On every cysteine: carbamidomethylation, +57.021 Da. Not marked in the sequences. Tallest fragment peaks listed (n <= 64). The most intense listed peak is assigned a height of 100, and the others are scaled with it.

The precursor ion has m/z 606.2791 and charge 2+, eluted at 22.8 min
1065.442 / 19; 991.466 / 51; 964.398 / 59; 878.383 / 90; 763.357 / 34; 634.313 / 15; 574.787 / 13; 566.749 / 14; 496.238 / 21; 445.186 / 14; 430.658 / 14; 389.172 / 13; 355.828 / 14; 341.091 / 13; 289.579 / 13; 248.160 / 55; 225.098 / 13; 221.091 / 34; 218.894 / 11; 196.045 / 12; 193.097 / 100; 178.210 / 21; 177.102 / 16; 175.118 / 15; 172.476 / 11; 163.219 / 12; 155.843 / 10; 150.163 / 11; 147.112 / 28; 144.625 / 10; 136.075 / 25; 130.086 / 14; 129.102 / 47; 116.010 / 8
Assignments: 193.10 -> a2, 878.38 -> y7, 964.40 -> b8, 248.16 -> y2, 991.47 -> y8, 129.10 -> y1-H2O, 221.09 -> b2, 763.36 -> y6, 147.11 -> y1, 136.08 -> immonium Y, 496.24 -> y8++, 1065.44 -> b9, 634.31 -> y5, 130.09 -> y1-NH3
Top hit: GYLDEDRDTK
Confidence: firm
Also possible: none in contention
Formula: C50H78N14O21
Calculated mass: 1210.5466 Da
Matched intensity: 70%
Source protein: TonB-dependent receptor (Fjoh_4785, A5FAJ0)
Protein positions: 298-307
Species: Flavobacterium johnsoniae
Stretches of unproven order: G1-Y2, D6-D8

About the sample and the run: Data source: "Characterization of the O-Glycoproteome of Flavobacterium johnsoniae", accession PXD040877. The sample was obtained from Flavobacterium johnsoniae UW101. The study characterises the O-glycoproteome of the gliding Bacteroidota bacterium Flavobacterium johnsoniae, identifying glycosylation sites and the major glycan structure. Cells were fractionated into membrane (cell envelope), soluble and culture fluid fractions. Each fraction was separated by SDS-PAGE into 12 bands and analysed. Conditions of this sample: strain: UW101; extract: SDS-PAGE gel bands, trypsin digest. Protease for the digest: trypsin. These spectra were measured on Orbitrap Fusion Lumos.